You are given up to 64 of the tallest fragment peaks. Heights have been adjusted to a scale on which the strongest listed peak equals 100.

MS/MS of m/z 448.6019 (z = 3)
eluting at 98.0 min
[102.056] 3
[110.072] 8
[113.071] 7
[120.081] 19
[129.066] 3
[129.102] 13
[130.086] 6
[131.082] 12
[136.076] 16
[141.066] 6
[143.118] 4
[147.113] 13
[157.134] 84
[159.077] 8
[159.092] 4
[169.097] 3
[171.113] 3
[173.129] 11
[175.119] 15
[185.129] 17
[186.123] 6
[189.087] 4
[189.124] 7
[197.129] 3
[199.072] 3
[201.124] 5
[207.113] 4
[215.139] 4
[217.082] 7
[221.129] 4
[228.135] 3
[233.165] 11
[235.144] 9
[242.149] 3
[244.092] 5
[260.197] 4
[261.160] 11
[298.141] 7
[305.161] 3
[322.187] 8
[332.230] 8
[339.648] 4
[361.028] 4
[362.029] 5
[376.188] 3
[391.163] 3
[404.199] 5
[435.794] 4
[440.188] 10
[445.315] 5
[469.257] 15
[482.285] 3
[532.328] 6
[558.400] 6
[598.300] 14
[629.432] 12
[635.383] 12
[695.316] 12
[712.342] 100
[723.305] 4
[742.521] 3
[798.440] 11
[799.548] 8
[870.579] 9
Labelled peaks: y1 147.11 | y2 332.23 | y3 445.32 | y4 558.40 | y5 629.43 | y6 742.52 | y7 799.55 | y8 870.58 | y8^2 435.79 | b2 159.08 | y1-H2O 129.10 | y1-NH3 130.09 | y12-NH3^2 635.38 | b2-H2O 141.07 | a2 131.08
Interpretation: GTDTVAGIALIK(cam)K
Probability correct: 65%
Close rivals: GTDTVAGLALIK(cam)K (25%)

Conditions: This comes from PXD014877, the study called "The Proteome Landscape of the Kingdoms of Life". Conditions of this sample: organism: Gallus gallus; fraction: high-pH fraction 7. The peptides come from proteins digested with trypsin. Instrument: Q Exactive (fragmentation by HCD).